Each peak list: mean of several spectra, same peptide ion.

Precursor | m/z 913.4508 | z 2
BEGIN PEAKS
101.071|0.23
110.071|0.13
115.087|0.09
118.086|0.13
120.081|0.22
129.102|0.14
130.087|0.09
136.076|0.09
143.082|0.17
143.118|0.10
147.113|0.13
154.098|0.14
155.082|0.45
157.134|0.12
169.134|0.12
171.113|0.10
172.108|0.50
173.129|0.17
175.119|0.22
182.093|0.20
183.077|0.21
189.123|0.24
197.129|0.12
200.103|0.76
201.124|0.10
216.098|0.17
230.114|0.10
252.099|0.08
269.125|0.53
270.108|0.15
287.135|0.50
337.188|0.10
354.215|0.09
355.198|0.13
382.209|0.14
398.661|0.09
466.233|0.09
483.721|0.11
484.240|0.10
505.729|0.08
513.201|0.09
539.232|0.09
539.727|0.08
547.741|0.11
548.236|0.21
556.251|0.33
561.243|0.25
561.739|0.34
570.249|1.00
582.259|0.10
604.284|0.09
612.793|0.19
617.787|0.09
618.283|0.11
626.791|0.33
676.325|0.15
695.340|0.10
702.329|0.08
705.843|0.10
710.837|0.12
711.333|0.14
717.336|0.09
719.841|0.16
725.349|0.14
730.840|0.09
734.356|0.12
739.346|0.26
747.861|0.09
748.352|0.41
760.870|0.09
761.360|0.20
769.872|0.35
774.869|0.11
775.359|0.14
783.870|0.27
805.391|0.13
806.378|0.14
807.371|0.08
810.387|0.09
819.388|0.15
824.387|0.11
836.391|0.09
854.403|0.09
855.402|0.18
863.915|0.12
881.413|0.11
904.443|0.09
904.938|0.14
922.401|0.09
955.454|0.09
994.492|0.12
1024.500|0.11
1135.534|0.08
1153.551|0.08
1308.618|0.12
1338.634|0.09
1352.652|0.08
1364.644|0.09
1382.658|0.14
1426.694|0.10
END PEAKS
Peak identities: {"118.086": "y1", "189.123": "y2", "854.403": "y9", "955.454": "y10", "1426.694": "y14", "200.103": "b2", "287.135": "b3", "171.113": "y2-H2O", "836.391": "y9-H2O", "1308.618": "y13-NH3", "182.093": "b2-H2O", "183.077": "b2-NH3", "269.125": "b3-H2O", "270.108": "b3-NH3", "382.209": "b4-H2O", "484.240": "b5-NH3", "101.071": "a1", "172.108": "a2", "904.443": "p-H2O²⁺", "904.938": "p-NH3²⁺", "216.098": "SGA internal"}
Rank 1: QASITQELTEIVSGAAAV, carrying a potassium ion in place of a proton (+37.956 Da) at an undetermined site (prob. 90%)
Species: Escherichia coli

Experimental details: Species: Escherichia coli. Precursor fragmentation: HCD.